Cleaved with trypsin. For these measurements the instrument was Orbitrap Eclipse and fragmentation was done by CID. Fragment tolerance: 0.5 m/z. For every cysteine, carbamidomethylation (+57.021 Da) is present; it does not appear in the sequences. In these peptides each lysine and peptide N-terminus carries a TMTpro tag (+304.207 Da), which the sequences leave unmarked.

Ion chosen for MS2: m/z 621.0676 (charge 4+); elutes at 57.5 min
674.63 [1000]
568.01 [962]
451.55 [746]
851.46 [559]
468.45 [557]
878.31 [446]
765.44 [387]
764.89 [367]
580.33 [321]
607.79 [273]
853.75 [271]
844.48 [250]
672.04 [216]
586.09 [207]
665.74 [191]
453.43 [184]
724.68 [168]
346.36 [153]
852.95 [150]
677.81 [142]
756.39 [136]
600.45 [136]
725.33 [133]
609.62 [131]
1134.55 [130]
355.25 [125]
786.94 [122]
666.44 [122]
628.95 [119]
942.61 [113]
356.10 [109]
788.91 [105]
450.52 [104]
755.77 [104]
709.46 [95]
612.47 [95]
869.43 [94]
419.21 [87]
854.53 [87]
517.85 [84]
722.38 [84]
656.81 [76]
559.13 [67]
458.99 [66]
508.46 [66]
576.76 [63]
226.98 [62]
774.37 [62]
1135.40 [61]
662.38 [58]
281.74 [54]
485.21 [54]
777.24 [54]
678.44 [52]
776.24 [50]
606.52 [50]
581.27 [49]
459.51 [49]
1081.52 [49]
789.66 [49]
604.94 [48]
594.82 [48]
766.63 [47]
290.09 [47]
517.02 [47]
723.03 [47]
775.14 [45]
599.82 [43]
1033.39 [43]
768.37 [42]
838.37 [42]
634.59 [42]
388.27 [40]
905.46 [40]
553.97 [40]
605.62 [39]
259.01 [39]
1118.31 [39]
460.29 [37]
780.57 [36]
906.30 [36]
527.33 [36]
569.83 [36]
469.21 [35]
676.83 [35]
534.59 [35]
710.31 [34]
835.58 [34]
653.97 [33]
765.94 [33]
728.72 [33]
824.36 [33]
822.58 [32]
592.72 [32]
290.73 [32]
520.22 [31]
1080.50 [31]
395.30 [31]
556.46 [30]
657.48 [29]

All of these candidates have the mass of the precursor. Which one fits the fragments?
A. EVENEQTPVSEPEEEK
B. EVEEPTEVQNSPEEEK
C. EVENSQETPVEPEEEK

EVENEQTPVSEPEEEK, listed as A.

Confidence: confident, 99%
Ion assignments: y1 451.55; y2 580.33; y3++ 355.25; y4 838.37; y5++ 468.45; y9++ 674.63; y10++ 724.68; y11++ 788.91; y12++ 853.75; b3 662.38; b5 905.46; b5++ 453.43; b6 1033.39; b7 1134.55; b7++ 568.01; y12-H2O++ 844.48; b11-H2O++ 764.89; b13-H2O++ 878.31; b14-H2O++ 942.61; y3 or b10++ 709.46; y2 M+1 581.27; b7 M+1 1135.40